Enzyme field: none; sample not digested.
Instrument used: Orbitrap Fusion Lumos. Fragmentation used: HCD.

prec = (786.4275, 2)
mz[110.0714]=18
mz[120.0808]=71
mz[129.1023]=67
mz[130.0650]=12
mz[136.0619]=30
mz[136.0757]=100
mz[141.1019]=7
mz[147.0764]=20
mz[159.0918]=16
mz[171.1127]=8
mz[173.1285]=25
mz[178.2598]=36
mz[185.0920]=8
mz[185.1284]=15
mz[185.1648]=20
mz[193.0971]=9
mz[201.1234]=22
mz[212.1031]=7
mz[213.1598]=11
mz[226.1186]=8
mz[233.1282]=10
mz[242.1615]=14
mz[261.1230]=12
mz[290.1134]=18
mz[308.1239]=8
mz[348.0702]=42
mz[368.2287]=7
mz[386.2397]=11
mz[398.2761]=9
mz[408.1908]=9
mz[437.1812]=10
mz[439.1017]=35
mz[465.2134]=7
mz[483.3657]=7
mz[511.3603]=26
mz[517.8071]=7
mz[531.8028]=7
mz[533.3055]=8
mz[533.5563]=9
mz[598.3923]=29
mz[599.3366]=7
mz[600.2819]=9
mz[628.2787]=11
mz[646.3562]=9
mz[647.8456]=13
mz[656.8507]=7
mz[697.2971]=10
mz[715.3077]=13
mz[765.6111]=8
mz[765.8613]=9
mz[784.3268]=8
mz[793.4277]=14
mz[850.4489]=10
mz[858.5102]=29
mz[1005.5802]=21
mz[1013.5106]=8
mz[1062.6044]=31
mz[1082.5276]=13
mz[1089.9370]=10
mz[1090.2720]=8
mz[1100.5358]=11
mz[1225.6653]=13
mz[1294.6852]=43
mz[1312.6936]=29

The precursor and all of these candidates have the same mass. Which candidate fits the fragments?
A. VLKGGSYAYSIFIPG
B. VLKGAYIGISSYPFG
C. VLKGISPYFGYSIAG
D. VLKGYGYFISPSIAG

Answer: C
Matched b and y ions per candidate: 2 for A, 2 for B, 12 for C and 6 for D.

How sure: 0.99
Annotation: immonium Y at 136.0757, immonium F at 120.0808, b12-H2O at 1294.6852, b10 at 1062.6044, b6 at 598.3923, b8 at 858.5102, b12 at 1312.6936, b5 at 511.3603, int. IS-CO at 173.1285, int. IS at 201.1234, b9 at 1005.5802, a2 at 185.1648, y2 at 147.0764, int. GYS-H2O at 290.1134, int. IA at 185.1284, b11 at 1225.6653, int. PYFGYS at 715.3077, b12-H2O^2+ at 647.8456, int. PY at 261.1230, b2 at 213.1598, int. KGIS at 386.2397, int. PYFGY at 628.2787, int. PY-CO at 233.1282, b4 at 398.2761, int. PYF at 408.1908, int. GYS at 308.1239, int. GI at 171.1127, int. SP at 185.0920, b12^2+ at 656.8507, int. PYFG at 465.2134, a5 at 483.3657, b10^2+ at 531.8028